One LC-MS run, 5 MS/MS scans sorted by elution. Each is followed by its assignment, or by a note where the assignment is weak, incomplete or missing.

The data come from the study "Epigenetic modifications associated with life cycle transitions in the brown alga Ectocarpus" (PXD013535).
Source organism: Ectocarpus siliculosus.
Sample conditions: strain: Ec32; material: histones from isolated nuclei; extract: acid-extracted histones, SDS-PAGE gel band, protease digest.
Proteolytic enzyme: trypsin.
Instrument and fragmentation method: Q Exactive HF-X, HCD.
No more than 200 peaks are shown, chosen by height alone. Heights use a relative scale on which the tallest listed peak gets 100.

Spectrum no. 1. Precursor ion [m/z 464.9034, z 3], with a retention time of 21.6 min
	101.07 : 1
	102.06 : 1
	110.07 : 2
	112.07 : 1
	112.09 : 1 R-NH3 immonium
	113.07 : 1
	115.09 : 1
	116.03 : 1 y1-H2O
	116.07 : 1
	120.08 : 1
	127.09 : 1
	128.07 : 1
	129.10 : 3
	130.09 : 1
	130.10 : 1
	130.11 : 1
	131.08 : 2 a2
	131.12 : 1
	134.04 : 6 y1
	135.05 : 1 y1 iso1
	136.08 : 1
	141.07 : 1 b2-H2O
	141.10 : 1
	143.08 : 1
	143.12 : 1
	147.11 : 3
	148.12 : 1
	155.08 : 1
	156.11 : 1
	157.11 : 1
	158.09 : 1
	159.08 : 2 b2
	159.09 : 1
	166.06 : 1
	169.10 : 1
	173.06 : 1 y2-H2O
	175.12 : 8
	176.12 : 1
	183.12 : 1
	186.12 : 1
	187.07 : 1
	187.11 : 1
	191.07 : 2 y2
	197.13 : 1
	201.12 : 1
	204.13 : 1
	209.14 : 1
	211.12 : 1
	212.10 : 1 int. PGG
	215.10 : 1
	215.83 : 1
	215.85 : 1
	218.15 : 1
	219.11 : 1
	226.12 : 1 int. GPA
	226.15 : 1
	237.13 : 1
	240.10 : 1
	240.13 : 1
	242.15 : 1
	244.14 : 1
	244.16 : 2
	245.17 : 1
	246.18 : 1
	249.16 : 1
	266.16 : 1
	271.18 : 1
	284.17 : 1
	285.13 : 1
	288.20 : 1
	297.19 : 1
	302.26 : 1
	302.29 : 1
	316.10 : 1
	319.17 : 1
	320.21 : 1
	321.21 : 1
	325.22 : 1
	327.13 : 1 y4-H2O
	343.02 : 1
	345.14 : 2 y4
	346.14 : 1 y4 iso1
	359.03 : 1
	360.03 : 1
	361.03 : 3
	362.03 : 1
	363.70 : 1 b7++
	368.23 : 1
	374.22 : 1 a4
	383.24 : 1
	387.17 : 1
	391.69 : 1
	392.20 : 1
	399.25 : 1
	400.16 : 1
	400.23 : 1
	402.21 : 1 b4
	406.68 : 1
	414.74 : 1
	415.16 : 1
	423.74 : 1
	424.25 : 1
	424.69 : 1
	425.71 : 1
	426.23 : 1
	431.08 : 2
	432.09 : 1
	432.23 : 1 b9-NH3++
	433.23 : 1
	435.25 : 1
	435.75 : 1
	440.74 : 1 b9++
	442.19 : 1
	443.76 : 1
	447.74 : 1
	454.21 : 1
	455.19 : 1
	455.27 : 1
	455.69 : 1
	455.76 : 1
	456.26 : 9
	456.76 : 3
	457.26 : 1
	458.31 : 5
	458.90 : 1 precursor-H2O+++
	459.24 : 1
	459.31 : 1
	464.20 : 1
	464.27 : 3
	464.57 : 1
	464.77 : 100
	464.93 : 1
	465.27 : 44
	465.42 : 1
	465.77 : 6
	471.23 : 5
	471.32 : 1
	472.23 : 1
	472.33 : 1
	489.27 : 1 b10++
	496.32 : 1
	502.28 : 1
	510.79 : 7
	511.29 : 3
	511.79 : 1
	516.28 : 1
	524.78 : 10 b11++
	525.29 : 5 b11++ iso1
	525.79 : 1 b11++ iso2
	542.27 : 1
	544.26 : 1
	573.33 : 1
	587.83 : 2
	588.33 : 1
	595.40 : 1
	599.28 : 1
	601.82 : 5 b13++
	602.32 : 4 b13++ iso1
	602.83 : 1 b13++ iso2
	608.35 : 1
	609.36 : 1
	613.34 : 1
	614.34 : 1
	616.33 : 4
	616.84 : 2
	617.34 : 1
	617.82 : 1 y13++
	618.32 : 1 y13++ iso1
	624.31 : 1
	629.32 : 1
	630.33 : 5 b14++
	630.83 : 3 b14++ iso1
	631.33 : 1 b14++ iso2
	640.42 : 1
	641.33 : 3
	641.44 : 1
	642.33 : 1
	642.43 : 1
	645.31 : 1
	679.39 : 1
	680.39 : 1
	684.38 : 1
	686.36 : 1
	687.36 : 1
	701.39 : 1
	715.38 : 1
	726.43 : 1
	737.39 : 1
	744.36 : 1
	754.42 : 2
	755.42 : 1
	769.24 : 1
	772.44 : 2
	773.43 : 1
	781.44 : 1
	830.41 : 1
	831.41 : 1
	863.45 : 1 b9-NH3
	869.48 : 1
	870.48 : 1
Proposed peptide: SASRPARPGPAPGGD
Posterior probability: 75%
Precursor neutral mass: 1391.688 Da

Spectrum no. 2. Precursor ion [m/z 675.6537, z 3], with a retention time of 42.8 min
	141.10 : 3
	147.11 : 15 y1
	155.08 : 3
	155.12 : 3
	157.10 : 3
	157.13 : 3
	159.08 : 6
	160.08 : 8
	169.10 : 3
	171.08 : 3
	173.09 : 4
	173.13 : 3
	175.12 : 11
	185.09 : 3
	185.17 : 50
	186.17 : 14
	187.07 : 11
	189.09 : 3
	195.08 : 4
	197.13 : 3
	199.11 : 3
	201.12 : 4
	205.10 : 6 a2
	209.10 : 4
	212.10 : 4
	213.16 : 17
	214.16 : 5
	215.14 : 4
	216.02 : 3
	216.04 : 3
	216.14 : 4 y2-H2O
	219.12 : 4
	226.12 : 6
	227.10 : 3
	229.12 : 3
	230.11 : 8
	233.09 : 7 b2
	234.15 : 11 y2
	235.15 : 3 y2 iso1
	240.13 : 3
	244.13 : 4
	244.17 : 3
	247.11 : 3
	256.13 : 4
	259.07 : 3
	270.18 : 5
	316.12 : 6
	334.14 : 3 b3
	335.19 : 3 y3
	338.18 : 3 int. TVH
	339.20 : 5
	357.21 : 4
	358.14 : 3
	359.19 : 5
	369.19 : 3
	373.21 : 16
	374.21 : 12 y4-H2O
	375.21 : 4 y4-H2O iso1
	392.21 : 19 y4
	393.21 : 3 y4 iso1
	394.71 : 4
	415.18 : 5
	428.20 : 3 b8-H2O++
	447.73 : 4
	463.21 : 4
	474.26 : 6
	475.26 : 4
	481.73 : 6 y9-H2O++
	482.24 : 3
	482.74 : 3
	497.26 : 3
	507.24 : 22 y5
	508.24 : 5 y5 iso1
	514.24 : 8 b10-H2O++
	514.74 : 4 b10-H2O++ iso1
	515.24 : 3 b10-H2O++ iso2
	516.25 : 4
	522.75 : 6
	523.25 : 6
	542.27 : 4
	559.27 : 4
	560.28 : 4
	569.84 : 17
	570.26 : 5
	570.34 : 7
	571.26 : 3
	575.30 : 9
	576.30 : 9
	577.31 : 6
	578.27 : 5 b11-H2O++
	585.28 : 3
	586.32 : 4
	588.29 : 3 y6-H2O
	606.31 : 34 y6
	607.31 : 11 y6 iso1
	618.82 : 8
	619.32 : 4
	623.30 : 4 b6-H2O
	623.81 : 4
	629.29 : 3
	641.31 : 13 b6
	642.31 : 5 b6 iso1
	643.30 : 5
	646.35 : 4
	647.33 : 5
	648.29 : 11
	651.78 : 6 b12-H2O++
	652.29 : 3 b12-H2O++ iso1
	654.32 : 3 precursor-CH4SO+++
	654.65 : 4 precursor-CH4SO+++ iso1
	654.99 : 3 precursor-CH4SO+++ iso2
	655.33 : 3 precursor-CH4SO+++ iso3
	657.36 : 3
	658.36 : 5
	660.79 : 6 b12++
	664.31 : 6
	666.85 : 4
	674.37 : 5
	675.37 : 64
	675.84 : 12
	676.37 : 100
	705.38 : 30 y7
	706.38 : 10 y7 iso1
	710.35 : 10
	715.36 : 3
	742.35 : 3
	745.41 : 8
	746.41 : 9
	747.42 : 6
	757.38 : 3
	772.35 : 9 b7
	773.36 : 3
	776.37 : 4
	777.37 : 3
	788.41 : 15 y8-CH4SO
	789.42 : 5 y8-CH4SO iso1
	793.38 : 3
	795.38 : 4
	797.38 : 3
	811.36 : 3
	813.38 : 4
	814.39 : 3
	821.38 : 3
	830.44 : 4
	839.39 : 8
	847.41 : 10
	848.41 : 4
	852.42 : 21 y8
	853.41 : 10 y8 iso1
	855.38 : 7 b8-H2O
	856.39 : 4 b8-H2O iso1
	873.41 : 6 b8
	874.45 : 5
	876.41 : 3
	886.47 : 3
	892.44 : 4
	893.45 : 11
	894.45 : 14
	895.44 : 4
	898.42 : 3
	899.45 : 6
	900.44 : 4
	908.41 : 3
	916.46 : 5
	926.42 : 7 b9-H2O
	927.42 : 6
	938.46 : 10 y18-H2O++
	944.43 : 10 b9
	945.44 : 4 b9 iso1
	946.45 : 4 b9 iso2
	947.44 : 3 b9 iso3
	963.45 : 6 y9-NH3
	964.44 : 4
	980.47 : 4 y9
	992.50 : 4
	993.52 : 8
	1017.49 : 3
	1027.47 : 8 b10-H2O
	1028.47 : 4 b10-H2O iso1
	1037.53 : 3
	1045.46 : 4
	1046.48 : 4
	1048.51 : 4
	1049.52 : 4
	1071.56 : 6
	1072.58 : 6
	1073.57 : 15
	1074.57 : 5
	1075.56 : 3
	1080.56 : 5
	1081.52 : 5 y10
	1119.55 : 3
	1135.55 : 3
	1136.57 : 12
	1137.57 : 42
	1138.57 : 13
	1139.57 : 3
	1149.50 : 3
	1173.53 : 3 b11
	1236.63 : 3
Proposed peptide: MTTVHAMTATQM(ox)VVDGTSK
Posterior probability: 99%
Mods: oxidation on M12
Explained intensity: 31%
Bonds covered: 15 of 18
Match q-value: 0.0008
Species: Ectocarpus siliculosus
Precursor neutral mass: 2023.939 Da

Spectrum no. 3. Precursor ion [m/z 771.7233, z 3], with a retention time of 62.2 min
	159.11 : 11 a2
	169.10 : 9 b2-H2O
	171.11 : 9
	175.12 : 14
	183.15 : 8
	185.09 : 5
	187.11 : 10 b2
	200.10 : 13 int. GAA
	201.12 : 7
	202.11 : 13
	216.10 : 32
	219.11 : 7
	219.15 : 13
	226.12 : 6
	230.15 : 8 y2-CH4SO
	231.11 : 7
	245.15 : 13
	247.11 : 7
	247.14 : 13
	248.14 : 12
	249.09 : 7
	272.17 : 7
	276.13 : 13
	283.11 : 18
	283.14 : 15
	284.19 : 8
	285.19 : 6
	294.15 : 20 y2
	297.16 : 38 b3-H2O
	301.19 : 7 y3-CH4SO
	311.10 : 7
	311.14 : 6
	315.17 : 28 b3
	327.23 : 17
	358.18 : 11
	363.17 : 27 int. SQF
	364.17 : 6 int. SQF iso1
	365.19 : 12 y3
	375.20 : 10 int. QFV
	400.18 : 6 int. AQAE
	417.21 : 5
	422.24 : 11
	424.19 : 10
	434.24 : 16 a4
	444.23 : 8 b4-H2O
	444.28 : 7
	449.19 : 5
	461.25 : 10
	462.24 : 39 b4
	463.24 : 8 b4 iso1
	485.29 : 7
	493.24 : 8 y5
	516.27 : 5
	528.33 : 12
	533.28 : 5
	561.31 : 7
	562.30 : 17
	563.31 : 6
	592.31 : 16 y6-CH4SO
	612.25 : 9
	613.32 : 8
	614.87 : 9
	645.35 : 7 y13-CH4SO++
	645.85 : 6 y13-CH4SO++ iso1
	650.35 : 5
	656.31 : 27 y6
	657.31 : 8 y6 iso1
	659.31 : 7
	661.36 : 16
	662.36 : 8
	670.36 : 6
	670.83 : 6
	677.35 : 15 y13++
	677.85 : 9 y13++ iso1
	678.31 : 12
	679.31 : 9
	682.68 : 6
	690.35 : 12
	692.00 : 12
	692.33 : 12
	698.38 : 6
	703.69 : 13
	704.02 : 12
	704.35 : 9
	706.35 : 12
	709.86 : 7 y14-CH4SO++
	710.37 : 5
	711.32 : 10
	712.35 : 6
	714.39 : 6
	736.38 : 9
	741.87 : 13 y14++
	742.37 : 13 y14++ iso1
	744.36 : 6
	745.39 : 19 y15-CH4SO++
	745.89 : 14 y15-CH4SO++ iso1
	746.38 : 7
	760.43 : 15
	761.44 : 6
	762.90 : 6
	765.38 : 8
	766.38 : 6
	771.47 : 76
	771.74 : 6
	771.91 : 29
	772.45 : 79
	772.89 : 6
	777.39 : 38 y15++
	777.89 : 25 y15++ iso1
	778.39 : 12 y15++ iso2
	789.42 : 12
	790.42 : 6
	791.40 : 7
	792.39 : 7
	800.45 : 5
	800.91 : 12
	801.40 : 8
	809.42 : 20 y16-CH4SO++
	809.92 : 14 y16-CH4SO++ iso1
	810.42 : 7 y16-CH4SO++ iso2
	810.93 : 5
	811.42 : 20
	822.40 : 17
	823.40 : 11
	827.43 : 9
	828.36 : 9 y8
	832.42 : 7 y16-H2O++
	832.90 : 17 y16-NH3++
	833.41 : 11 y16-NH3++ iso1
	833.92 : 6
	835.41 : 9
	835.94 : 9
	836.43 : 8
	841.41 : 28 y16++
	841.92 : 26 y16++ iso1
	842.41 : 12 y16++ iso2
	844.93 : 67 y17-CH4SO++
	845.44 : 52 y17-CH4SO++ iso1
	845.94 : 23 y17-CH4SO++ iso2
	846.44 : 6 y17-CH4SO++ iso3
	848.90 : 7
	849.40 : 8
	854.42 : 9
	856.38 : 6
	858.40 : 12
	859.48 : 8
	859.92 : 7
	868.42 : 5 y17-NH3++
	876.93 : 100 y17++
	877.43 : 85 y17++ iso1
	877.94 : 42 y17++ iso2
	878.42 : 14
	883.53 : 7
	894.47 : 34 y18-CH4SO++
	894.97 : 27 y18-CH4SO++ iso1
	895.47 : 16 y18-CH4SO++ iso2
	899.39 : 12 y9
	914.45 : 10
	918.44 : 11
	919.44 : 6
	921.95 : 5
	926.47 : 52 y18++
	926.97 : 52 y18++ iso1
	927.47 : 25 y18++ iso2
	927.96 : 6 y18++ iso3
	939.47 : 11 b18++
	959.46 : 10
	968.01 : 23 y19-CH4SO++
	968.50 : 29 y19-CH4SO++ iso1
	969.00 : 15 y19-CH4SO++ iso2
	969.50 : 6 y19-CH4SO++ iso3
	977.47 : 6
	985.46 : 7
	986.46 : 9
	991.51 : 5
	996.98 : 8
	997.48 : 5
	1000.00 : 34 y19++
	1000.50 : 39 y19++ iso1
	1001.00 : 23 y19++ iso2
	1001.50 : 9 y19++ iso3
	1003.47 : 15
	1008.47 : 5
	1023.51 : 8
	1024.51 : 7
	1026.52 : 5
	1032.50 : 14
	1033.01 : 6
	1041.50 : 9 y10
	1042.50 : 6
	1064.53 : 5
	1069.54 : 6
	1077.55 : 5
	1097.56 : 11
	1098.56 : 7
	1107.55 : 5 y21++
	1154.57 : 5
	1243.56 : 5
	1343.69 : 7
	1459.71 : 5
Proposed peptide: VSQFVAQAEAQLK(me)AGDYGAAM(ox)K
Posterior probability: 90%
Mods: methylation on K13 and oxidation on M21
Explained intensity: 53%
Bonds covered: 17 of 21
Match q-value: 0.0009
Species: Ectocarpus siliculosus
Precursor neutral mass: 2312.148 Da

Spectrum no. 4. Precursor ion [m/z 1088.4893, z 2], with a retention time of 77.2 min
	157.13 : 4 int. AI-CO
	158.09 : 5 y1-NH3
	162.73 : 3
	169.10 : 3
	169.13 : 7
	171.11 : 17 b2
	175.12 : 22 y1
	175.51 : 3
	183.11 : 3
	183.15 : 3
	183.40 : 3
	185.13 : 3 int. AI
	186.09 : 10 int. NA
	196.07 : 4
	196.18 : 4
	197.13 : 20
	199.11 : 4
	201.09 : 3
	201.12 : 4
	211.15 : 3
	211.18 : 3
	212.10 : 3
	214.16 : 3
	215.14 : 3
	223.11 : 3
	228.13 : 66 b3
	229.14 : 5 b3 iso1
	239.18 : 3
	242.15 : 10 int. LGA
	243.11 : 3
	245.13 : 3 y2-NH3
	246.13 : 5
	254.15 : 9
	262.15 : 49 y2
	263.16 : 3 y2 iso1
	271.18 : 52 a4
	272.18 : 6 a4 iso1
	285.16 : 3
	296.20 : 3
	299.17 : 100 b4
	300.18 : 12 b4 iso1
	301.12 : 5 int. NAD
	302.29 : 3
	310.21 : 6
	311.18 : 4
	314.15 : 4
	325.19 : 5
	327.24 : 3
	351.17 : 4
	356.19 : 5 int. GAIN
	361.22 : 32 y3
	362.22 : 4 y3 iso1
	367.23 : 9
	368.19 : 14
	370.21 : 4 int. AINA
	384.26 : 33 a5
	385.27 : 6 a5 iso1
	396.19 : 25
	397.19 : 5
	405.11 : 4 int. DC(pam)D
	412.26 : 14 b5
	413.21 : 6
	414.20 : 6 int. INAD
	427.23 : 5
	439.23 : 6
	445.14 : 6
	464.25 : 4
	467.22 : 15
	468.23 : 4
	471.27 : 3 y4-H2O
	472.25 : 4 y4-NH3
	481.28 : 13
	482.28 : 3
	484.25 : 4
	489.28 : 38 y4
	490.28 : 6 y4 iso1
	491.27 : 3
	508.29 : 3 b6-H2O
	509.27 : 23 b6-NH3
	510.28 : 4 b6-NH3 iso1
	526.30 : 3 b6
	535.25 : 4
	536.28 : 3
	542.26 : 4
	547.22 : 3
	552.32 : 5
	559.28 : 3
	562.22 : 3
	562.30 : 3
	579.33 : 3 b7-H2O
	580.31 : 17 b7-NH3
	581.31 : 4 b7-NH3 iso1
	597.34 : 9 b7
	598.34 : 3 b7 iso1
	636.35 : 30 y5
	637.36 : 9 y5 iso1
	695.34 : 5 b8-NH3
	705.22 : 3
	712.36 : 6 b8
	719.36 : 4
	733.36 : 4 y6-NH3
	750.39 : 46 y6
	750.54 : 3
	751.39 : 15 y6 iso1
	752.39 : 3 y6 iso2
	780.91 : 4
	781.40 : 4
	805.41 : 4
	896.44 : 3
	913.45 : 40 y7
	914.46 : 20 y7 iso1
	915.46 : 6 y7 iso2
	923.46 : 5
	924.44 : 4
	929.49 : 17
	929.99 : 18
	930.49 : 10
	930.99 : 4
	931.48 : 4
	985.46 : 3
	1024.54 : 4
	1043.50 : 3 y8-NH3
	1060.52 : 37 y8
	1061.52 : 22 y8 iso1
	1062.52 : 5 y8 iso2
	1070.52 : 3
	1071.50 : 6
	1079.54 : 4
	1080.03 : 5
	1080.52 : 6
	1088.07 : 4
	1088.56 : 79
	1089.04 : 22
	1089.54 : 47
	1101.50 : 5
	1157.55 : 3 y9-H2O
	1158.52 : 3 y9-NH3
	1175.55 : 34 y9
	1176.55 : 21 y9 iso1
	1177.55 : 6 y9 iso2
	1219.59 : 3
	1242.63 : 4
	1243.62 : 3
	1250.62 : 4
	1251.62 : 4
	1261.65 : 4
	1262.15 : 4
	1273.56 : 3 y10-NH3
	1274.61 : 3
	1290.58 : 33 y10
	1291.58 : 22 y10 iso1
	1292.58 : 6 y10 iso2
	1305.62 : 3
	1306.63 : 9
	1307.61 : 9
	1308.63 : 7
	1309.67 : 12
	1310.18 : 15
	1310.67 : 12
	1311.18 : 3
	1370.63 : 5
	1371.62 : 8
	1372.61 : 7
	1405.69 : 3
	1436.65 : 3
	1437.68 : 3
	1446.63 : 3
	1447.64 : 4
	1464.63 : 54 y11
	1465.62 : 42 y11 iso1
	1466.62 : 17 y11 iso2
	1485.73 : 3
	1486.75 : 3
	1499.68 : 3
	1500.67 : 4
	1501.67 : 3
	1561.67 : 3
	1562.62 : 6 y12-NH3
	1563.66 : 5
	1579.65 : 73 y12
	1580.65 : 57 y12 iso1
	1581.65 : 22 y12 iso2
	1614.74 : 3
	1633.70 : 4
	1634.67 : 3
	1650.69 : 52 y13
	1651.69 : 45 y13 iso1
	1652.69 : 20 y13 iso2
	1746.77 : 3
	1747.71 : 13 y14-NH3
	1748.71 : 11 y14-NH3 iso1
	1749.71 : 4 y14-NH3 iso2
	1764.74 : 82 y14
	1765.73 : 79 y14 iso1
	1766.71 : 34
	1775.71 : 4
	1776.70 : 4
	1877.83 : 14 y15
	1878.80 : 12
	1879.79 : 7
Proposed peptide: GLGAINADC(pam)DDFYNFQVSR
Posterior probability: 90%
Mods: propionamide on C9
Explained intensity: 67%
Bonds covered: 17 of 18
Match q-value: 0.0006
Species: Ectocarpus siliculosus
Precursor neutral mass: 2174.964 Da

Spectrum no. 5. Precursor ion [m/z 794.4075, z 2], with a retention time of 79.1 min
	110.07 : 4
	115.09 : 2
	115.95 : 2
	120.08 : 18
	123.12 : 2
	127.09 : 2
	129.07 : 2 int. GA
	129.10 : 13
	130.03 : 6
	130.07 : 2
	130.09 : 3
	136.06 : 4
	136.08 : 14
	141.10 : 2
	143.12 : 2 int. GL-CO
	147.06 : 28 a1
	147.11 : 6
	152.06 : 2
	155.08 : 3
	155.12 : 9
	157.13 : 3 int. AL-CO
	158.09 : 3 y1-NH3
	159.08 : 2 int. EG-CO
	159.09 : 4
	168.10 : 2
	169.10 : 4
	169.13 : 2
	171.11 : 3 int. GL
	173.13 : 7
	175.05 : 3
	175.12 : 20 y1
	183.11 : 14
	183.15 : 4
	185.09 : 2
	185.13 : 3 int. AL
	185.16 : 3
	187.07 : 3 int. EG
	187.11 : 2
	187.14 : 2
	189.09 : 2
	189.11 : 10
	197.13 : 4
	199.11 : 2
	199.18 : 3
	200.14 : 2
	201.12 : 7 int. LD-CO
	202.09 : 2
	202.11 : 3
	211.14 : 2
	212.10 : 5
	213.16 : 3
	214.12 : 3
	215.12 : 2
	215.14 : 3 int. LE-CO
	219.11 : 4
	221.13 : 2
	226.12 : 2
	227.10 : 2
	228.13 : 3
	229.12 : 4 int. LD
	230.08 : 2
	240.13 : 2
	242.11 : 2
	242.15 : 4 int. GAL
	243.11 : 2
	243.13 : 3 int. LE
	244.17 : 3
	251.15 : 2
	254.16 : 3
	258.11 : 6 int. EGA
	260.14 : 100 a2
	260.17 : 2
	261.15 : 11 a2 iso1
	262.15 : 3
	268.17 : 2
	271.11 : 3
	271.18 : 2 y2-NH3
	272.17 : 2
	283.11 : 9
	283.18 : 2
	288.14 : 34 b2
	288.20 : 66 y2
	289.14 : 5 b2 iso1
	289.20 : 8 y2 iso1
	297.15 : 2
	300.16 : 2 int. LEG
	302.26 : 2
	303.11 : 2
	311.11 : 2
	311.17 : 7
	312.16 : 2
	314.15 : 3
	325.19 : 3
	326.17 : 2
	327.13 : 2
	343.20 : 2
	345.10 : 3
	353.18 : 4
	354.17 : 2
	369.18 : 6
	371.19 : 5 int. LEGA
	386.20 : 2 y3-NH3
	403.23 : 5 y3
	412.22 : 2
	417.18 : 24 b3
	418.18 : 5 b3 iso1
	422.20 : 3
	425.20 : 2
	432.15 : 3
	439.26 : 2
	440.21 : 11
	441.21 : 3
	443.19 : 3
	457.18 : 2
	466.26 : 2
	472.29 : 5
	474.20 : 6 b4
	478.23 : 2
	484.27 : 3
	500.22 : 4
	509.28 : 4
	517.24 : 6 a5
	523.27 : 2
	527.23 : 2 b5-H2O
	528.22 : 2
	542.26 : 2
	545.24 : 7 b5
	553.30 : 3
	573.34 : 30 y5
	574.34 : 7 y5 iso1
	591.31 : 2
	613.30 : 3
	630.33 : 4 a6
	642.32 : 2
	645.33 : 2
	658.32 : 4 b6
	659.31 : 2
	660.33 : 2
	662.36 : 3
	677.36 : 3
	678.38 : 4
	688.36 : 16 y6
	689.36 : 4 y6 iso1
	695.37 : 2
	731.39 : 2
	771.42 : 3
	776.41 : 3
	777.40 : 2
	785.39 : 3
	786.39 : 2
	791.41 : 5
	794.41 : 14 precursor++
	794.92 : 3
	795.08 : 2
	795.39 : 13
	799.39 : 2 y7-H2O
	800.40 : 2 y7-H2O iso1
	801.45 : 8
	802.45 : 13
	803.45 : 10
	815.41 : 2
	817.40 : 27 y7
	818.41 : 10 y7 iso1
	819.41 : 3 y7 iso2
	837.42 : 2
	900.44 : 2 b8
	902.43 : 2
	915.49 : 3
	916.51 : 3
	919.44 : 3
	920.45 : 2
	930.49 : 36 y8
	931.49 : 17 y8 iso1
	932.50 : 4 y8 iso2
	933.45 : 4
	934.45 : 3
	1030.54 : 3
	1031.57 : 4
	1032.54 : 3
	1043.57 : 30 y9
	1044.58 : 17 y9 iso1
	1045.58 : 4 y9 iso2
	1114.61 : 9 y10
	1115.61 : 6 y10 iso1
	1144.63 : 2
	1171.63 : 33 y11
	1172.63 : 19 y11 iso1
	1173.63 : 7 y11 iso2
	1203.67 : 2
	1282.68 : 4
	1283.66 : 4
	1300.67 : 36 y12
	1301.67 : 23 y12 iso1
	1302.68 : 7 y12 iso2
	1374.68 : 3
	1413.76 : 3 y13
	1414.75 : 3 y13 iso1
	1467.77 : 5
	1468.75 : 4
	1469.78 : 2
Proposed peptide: C(pam)LEGALLEDGLDIR
Posterior probability: 90%
Mods: propionamide on C1
Explained intensity: 61%
Bonds covered: 12 of 13
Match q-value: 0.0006
Species: Ectocarpus siliculosus
Precursor neutral mass: 1586.800 Da